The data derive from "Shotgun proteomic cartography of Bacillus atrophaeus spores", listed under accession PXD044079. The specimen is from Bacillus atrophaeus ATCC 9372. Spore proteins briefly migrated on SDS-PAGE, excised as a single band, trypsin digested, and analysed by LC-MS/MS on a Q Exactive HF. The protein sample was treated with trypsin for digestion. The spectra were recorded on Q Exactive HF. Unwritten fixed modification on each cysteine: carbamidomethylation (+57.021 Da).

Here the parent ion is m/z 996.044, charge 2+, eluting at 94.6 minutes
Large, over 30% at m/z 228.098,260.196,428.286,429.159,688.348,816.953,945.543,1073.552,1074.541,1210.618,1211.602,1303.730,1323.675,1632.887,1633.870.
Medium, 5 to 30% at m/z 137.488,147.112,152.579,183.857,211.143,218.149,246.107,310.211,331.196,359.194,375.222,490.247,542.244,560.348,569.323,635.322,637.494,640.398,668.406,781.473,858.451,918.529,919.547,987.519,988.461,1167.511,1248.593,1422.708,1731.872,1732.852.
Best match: STGLPLVLHGGTGIPTDDIK
How sure: firm
Mods: none | Molecular formula: C88H147N23O29 | Calculated monoisotopic mass: 1990.0735 Da | Protein: Fructose-bisphosphate aldolase (BATR1942_16520, A0ABN3ZGP5) | Position in protein: 201-220 | Species: Bacillus atrophaeus
Annotation:
| m/z | ion |
|---|---|
| 147.112 | y1 |
| 211.143 | LP internal |
| 228.098 | b3-H2O |
| 246.107 | b3 |
| 260.196 | y2 |
| 310.211 | PLV internal |
| 331.196 | a4 |
| 359.194 | b4 |
| 375.222 | y3 |
| 429.159 | PTDD internal |
| 490.247 | y4 |
| 542.244 | PTDDI internal |
| 560.348 | PLVLH internal |
| 569.323 | b6 |
| 640.398 | a7 |
| 668.406 | b7 |
| 688.348 | y6 |
| 781.473 | b8 |
| 816.953 | y16(2+) |
| 858.451 | y8 |
| 918.529 | b9 |
| 987.519 | precursor-NH3(2+) |
| 1073.552 | y11 |
| 1210.618 | y12 |
| 1303.730 | b14 |
| 1323.675 | y13 |
| 1632.887 | y16 |
| 1731.872 | b18 |